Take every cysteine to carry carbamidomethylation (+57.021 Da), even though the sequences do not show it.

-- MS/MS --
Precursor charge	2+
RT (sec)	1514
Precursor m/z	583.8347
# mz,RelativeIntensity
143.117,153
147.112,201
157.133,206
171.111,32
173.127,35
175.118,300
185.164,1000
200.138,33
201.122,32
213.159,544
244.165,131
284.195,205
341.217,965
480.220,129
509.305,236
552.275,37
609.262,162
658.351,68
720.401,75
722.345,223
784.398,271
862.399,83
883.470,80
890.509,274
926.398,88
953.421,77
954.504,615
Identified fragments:
y1	147.112
y2	244.165
y3	341.217
y5	509.305
y7	784.398
y8	883.470
y9	954.504
b2	213.159
b3	284.195
b6	658.351
y7-CH4SO	720.401
y9-CH4SO	890.509
a2	185.164
internal-VA-CO	143.117
internal-VA	171.111
Best match: LVAVM(ox)QPAPPK
P(correct): 99%
Modified residues: oxidation on M5
Formula: C53H91N13O14S
Calculated mass: 1165.6529 Da
Precursor error: +1.7 ppm
Observed mass: 1165.655 Da
Order not shown by the fragments: L1-V2, M5-Q6, P7-A8

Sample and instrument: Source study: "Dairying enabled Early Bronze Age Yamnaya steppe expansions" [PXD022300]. enzyme=trypsin. Mass spectrometer: Q Exactive HF.